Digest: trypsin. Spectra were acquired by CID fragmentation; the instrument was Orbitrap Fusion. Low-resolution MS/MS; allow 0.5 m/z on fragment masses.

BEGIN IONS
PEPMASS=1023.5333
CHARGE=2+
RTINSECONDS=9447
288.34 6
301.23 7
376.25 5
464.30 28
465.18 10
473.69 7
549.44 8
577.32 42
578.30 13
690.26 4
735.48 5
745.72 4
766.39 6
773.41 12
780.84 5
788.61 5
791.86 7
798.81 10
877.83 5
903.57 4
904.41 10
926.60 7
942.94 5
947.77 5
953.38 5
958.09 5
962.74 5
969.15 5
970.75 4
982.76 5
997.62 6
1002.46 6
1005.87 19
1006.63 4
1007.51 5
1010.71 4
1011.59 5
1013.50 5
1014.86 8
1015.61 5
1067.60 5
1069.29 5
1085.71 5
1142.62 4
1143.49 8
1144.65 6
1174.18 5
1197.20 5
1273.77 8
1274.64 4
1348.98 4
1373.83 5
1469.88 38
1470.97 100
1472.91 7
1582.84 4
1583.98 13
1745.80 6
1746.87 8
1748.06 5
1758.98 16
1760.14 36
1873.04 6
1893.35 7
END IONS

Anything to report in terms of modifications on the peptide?
Yes. On the peptide: a TMT 6/10/11-plex tag on the N-terminus.

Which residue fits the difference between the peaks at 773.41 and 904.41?
The gap amounts to 131.00; the matching residue is methionine (M) at residue mass 131.04.

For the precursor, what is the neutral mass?
Subtract 1.00728 from the m/z and multiply the result by 2: 2045.052 Da.

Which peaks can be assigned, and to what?
288.34 → y2 +LR
926.60 → y8
1013.50 → y9 +S
1142.62 → y10 +E
1273.77 → y11 +M
1469.88 → y13 +PV
735.48 → y13^2
1582.84 → y14 +L
791.86 → y14^2
1745.80 → y15 +Y
301.23 → b1 +[TMT6plex]-A
464.30 → b2 +Y
577.32 → b3 +L
773.41 → b5 +PV
904.41 → b6 +M
1758.98 → b14
1015.61 → b7-H2O
549.44 → a3
1014.86 → parent-H2O^2
465.18 → b2 iso1
578.30 → b3 iso1
1274.64 → y11 iso1

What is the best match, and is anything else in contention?
[TMT6plex]-AYLPVMESFGFTADLR
Estimated confidence: confident

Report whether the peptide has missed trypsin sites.
It has none.